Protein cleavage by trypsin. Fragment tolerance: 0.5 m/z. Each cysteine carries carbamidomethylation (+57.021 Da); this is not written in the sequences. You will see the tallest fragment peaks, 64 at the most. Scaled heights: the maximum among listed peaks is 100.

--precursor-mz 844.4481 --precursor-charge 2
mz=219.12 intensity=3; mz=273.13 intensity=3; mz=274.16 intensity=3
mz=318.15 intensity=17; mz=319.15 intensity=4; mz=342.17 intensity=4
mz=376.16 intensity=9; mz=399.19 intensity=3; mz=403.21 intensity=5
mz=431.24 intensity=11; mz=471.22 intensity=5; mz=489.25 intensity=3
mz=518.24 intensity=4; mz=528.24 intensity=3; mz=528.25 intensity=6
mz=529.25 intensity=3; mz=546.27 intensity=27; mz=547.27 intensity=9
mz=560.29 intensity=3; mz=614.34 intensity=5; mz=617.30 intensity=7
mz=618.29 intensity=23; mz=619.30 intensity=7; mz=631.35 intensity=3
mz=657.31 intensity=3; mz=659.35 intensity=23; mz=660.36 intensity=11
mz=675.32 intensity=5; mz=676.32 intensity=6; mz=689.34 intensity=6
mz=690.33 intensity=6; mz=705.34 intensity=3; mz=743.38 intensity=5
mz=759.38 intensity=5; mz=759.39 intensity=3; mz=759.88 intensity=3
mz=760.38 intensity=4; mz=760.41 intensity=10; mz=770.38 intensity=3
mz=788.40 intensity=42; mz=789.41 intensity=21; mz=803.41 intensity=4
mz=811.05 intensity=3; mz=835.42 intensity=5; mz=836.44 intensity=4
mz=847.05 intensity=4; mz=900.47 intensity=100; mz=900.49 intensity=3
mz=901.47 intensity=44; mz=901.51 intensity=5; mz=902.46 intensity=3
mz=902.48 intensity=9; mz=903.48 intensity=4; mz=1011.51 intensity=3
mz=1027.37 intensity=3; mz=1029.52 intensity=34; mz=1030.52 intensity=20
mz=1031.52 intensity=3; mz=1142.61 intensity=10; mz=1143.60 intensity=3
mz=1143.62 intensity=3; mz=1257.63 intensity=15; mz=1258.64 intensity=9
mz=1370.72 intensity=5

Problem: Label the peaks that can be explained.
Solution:
y2 +VR 274.16
y5 +VDE 617.30
y7 +SV 803.41
y8 +P 900.47
y9 +E 1029.52
y10 +L 1142.61
y11 +D 1257.63
y12 +L 1370.72
y13²⁺ +F 759.38
b3 +AVF 318.15
b4 +L 431.24
b5 +D 546.27
b6 +L 659.35
b7 +E 788.40
y9-H2O 1011.51
b5-H2O 528.25
b7-H2O 770.38
a6 631.35
a7 760.41
prec-H2O²⁺ 835.42
b5+i 547.27
b6+i 660.36
b7+i 789.41
y9+i 1030.52
y10+i 1143.60
y11+i 1258.64

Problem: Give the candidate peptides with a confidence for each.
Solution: AVFLDLEPSVVDEVR (99%)

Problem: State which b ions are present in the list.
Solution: b3, b4, b5, b6 and b7.

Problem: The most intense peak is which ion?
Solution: The peak at m/z 900.47 is the ion y8, which here means the last 8 residues (PSVVDEVR), charge 1+.

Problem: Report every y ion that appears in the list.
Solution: y2, y5, y7, y8, y9, y10, y11, y12 and y13.

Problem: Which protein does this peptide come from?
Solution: Tubulin alpha chain (TUBA, P33625), residues 65 to 79 (other genes whose proteins hold it: 1).